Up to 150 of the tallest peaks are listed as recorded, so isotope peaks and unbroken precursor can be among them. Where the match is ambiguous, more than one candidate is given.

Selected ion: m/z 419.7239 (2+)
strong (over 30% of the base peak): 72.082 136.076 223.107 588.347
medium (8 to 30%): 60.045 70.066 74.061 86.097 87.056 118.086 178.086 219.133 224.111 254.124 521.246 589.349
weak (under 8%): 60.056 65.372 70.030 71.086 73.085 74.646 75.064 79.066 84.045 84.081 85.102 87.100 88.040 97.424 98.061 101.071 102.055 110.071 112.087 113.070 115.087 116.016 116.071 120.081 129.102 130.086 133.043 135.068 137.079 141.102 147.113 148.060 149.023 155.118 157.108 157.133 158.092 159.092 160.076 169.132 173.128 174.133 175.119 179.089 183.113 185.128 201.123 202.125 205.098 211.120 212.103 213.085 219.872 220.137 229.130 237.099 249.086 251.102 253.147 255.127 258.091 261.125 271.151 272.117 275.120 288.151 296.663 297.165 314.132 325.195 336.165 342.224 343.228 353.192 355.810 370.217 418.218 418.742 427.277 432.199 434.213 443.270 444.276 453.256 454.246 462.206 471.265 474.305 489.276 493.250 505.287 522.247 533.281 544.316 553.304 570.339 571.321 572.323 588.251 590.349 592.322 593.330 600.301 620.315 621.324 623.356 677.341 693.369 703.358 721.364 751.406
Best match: SYNRVTV
Match probability: 99%
PTMs: none
Calculated monoisotopic mass: 837.4345 Da
Mass error: -1.5 ppm
Intensity explained: 69%
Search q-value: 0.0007
From protein: Glycoprotein hormones alpha chain (CGA, P01215)
Location: 88-94
Measured neutral mass: 837.433 Da
Residues whose order the peaks leave open: none
Marked peaks: 118.086: y1; 219.133: y2; 474.305: y4; 588.347: y5; 751.406: y6; 251.102: b2; 521.246: b4; 261.125: b4²⁺; 620.315: b5; 721.364: b6; 201.123: y2-H2O; 570.339: y5-H2O; 571.321: y5-NH3; 703.358: b6-H2O; 60.045: a1; 223.107: a2; 493.250: a4; 592.322: a5; 693.369: a6; 271.151: int. NR; 370.217: int. NRV; 434.213: int. YNR; 471.265: int. NRVT; 533.281: int. YNRV; 72.082: immonium V; 74.061: immonium T; 87.056: immonium N; 112.087: immonium R-NH3; 136.076: immonium Y; 73.085: immonium V isotope; 75.064: immonium T isotope; 137.079: immonium Y isotope; 202.125: y2-H2O isotope; 220.137: y2 isotope; 224.111: a2 isotope; 522.247: b4 isotope; 572.323: y5-NH3 isotope; 589.349: y5 isotope; 590.349: y5 2nd isotope; 593.330: a5 isotope; 621.324: b5 isotope

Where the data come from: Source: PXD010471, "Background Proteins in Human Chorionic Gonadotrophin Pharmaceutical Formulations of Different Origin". The sample under study is from Homo sapiens. Proteins were cut into peptides with trypsin. Setup: Q Exactive, HCD.